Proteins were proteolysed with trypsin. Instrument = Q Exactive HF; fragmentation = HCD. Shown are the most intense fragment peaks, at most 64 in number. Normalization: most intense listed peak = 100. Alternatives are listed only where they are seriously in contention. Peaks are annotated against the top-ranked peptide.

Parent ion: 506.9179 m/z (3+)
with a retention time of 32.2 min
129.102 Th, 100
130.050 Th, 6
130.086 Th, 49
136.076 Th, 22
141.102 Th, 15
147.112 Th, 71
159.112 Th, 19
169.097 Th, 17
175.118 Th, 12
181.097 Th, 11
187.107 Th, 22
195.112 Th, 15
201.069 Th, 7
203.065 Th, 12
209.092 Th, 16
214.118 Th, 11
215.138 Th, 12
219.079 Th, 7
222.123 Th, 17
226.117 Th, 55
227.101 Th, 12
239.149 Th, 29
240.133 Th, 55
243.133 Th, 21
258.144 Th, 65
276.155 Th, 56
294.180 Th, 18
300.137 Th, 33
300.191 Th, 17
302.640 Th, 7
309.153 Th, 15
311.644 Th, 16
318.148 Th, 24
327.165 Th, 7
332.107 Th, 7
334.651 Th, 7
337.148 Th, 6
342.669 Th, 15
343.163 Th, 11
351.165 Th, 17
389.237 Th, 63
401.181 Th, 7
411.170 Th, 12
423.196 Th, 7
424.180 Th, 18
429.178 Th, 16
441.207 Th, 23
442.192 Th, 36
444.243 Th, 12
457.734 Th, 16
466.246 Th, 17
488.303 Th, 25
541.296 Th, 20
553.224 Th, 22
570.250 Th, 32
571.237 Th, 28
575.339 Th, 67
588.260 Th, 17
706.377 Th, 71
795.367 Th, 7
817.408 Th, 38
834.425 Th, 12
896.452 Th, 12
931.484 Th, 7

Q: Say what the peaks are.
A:
y(1) +K 147.112
y(2) +E 276.155
y(3) +L 389.237
y(4) +V 488.303
y(5) +S 575.339
y(6) +M 706.377
y(7) +Q 834.425
y(8) +P 931.484
y(8)(2+) 466.246
b(5) 588.260
b(6)(2+) +P 343.163
y(1)-18 129.102
y(1)-17 130.086
y(2)-18 258.144
y(7)-17 817.408
y(8)-17(2+) 457.734
b(2)-18 239.149
b(2)-17 240.133
b(3)-17 327.165
b(4)-18 441.207
b(4)-17 442.192
b(5)-18 570.250
b(5)-17 571.237
b(6)-17(2+) 334.651
b(7)-18 795.367
int(SV-28) 159.112
int(SV-18) 169.097
int(SV) 187.107
int(MS-18) 201.069
int(SD) 203.065
int(EP-18) 209.092
int(LE-28) 215.138
int(MS) 219.079
int(PQ) 226.117
int(EP) 227.101
int(LE) 243.133
int(MSV-18) 300.137
int(SVL) 300.191
int(MSV) 318.148
int(SDE) 332.107

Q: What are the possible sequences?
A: QKSDEPQMSVLEK, 0.99

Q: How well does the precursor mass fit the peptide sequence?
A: From the calculated m/z, 506.9205, an error of -5.1 ppm follows.

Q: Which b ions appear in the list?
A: b5 and b6.

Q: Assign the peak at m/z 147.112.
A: mz=147.112; ion=y(1); description=the last residue (K), charge 1+

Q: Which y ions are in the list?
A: y1, y2, y3, y4, y5, y6, y7 and y8.